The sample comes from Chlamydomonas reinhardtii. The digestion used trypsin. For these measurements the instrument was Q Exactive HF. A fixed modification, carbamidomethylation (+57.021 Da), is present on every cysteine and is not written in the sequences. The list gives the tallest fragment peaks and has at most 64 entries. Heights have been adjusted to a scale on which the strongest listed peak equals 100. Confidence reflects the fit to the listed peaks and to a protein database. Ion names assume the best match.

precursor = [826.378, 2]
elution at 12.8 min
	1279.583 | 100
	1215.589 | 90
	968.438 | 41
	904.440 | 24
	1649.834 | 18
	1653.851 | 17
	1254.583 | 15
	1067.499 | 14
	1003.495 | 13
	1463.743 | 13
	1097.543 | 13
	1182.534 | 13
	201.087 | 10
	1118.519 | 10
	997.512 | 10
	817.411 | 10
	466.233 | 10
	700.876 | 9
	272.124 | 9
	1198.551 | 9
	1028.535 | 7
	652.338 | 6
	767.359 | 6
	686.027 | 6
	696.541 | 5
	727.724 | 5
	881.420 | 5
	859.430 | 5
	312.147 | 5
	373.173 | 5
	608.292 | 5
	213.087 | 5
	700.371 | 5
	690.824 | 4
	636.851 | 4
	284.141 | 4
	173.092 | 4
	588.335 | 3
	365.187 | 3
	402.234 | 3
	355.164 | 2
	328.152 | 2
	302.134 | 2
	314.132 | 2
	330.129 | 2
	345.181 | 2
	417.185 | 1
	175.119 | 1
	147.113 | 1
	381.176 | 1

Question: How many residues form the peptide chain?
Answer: Length: 16 residues.

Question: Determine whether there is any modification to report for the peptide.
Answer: Reportable modification: yes; oxidation on M14.

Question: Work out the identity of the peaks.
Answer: {"y1": 147.11, "a2": 173.09, "b2": 201.09, "internal-PD": 213.09, "b3": 272.12, "internal-EAT": 302.13, "b4-H2O": 355.16, "y3": 365.19, "b4": 373.17, "y4-CH4SO": 402.23, "y4": 466.23, "y6-CH4SO": 588.34, "y6": 652.34, "y13 2+": 690.82, "y7": 767.36, "y8-CH4SO": 817.41, "y9-CH4SO": 904.44, "y9": 968.44, "y10": 1067.50, "y11": 1182.53, "y12-CH4SO": 1215.59, "y12": 1279.58}

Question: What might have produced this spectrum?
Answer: AEATPDVSNDSVTM(ox)AK [high]

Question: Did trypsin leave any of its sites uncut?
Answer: No.

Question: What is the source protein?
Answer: PCI domain-containing protein (CHLRE_05g234300v5, A0A2K3DRR8), residues 187 to 202.

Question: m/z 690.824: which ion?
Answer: The annotation at m/z 690.824 is y13 2+, which stands for the last 13 residues (TPDVSNDSVTMAK), charge 2+.